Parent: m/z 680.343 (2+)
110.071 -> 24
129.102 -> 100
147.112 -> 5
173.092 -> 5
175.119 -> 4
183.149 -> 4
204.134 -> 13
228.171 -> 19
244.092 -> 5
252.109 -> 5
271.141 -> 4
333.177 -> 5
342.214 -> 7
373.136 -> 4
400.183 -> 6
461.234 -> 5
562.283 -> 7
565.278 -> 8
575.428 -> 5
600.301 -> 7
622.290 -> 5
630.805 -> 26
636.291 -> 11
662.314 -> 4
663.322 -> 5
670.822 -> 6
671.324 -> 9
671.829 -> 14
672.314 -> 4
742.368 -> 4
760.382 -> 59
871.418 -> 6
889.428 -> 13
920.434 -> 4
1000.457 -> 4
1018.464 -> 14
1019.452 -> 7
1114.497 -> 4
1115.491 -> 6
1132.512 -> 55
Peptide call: VKNEEPTTQEGK, 0.99
PTMs: none
Explained intensity: 77%
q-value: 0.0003
Organism: Homo sapiens
Stretches of unproven order: P6-T7
Matched peaks: y1-H2O 129.102, y1 147.112, y2 204.134, b2 228.171, internal NE 244.092, y3 333.177, b3 342.214, internal NEE 373.136, y4 461.234, y5 562.283, b5 600.301, y11-NH3 2+ 622.290, y11 2+ 630.805, prec-NH3 2+ 671.829, y7-H2O 742.368, y7 760.382, y8-H2O 871.418, y8 889.428, y9-H2O 1000.457, y9 1018.464, y10-H2O 1114.497, y10-NH3 1115.491, y10 1132.512

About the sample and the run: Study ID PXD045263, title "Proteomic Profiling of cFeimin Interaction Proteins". Species sampled: Homo sapiens. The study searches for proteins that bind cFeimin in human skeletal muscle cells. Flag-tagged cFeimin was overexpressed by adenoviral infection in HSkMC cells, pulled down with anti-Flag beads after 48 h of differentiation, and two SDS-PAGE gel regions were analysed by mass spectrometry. Conditions of this sample: strain: HSkMC; material: skeletal muscle cells; genotype: overexpression of Flag-tagged cFeimin; treatment: adenoviral infection; bait Flag-cFeimin; time: 48 h differentiation; extract: anti-Flag (DYKDDDK) agarose pull-down; fraction: gel region 75-150 kDa. Digested with trypsin. Fragmentation was carried out by HCD, with Orbitrap Fusion as the instrument.